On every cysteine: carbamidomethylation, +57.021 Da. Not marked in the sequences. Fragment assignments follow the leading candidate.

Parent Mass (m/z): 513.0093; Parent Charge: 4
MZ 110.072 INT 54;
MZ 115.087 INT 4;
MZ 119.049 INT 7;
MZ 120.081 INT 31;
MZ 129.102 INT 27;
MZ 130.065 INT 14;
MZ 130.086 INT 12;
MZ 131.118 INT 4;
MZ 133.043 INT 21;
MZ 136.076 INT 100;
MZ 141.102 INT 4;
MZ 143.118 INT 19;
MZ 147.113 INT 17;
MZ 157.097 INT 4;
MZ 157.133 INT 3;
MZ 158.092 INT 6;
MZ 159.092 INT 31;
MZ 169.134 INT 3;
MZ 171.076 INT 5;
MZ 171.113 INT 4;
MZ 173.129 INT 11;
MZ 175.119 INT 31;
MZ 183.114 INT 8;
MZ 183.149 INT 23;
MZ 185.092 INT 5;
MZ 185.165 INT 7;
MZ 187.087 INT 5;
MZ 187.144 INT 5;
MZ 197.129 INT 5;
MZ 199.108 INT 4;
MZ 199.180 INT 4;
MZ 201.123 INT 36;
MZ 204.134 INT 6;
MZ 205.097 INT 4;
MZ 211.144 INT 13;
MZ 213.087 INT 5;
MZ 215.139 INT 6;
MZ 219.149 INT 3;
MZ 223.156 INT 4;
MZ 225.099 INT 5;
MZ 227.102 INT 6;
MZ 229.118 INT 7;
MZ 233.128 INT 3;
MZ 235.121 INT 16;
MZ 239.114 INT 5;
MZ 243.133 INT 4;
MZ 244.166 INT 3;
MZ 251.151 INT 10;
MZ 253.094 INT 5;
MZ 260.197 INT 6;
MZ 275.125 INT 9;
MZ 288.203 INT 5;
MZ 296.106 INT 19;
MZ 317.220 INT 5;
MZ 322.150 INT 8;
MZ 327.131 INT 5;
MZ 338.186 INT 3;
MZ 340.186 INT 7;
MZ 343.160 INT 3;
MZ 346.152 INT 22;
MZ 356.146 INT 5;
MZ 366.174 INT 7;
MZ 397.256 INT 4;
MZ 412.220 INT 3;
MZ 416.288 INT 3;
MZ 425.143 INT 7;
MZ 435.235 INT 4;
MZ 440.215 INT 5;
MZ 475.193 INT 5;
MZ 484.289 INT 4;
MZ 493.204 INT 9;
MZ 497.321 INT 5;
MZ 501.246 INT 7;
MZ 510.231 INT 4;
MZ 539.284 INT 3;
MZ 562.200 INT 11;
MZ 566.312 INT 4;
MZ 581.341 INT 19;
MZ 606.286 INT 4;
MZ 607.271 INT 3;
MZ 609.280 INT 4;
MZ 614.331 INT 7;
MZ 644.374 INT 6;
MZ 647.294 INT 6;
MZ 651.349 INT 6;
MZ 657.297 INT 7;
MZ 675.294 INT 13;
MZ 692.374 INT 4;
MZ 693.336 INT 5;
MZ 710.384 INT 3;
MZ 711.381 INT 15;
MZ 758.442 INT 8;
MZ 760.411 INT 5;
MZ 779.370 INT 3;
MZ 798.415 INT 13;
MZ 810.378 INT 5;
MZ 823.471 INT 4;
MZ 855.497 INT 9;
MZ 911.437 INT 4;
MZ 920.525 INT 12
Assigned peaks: 110.072 (Imm-H) | 129.102 (y1-H2O) | 130.086 (y1-NH3) | 133.043 (Imm-C(cam)) | 136.076 (Imm-Y) | 147.113 (y1) | 235.121 (b2) | 260.197 (y2) | 322.150 (internal PSH) | 340.186 (internal PLE) | 346.152 (b3-H2O) | 356.146 (internal PEE) | 397.256 (y3) | 435.235 (internal PSHL) | 475.193 (b4-H2O) | 484.289 (y4) | 493.204 (b4) | 581.341 (y5) | 606.286 (b5) | 692.374 (y6-H2O) | 710.384 (y6) | 823.471 (y7) | 920.525 (y8)
Match: HPEELSLCYPLEPSHLK [0.99]
Mods: only the fixed ones; Elemental formula: C92H141N23O28S; Precursor error: +2.1 ppm; Observed mass: 2048.008 Da; Residues the ladder does not order: H1-P2, S6-Y9

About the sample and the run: The study's record names Spodoptera frugiperda and Trichoplusia ni. Sample conditions: strain: Sf21; material: cells; extract: tryptic peptides, high pH reversed-phase prefractionated; method: MaxQuant Andromeda peak list, HCD FTMS. The sample was digested using trypsin. Processing: isotope clusters collapsed and converted to charge 1; other peaks left as measured.